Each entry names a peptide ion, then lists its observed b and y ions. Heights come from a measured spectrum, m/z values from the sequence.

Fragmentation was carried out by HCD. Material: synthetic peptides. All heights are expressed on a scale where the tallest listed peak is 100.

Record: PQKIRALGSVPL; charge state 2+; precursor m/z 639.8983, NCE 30
- mz:229.155 ab:100.0 [y2]
- mz:328.223 ab:2.0 [y3]
- mz:476.290 ab:9.0 [b9^2]
- mz:525.825 ab:20.0 [b10^2]
- mz:574.351 ab:4.0 [b11^2]
- mz:807.520 ab:1.0 [b7]
- mz:812.499 ab:1.0 [y8]
- mz:925.583 ab:1.0 [y9]
- mz:951.573 ab:5.0 [b9]
- mz:1050.642 ab:44.0 [b10]

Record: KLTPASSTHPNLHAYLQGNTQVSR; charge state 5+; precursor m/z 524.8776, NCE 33
- mz:175.119 ab:28.0 [y1]
- mz:181.113 ab:2.0 [y3^2]
- mz:242.186 ab:11.0 [b2]
- mz:262.151 ab:57.0 [y2]
- mz:295.666 ab:8.0 [y5^2]
- mz:343.234 ab:13.0 [b3]
- mz:361.219 ab:100.0 [y3]
- mz:462.251 ab:21.0 [b9^2]
- mz:485.928 ab:22.0 [b14^3]
- mz:489.278 ab:41.0 [y4]
- mz:511.324 ab:2.0 [b5]
- mz:534.278 ab:8.0 [y14^3]
- mz:540.283 ab:29.0 [b15^3]
- mz:567.799 ab:7.0 [b11^2]
- mz:577.977 ab:13.0 [b16^3]
- mz:590.326 ab:18.0 [y5]
- mz:620.664 ab:11.0 [b17^3]
- mz:624.341 ab:12.0 [b12^2]
- mz:639.671 ab:6.0 [b18^3]
- mz:677.685 ab:3.0 [b19^3]
- mz:687.350 ab:5.0 [y12^2]
- mz:692.870 ab:9.0 [b13^2]
- mz:704.369 ab:5.0 [y6]
- mz:711.368 ab:4.0 [b20^3]
- mz:728.389 ab:18.0 [b14^2]
- mz:761.390 ab:4.0 [y7]
- mz:786.436 ab:5.0 [b8]
- mz:809.920 ab:14.0 [b15^2]
- mz:866.462 ab:10.0 [b16^2]
- mz:923.495 ab:3.0 [b9]

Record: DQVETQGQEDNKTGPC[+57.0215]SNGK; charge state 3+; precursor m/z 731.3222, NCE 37
- mz:147.113 ab:3.0 [y1]
- mz:204.134 ab:8.0 [y2]
- mz:244.093 ab:100.0 [b2]
- mz:318.177 ab:9.0 [y3]
- mz:343.161 ab:12.0 [b3]
- mz:405.209 ab:8.0 [y4]
- mz:472.204 ab:2.0 [b4]
- mz:531.753 ab:3.0 [y10^2]
- mz:565.240 ab:4.0 [y5]
- mz:589.267 ab:2.0 [y11^2]
- mz:662.293 ab:17.0 [y6]
- mz:701.310 ab:4.0 [b6]
- mz:717.818 ab:3.0 [y13^2]
- mz:719.314 ab:33.0 [y7]
- mz:737.326 ab:2.0 [b13^2]
- mz:746.328 ab:14.0 [y14^2]
- mz:810.358 ab:5.0 [y15^2]
- mz:820.362 ab:28.0 [y8]
- mz:860.881 ab:7.0 [y16^2]
- mz:925.403 ab:8.0 [y17^2]
- mz:948.457 ab:6.0 [y9]
- mz:974.937 ab:5.0 [y18^2]
- mz:1062.500 ab:11.0 [y10]
- mz:1177.527 ab:10.0 [y11]
- mz:1306.569 ab:7.0 [y12]
- mz:1491.649 ab:5.0 [y14]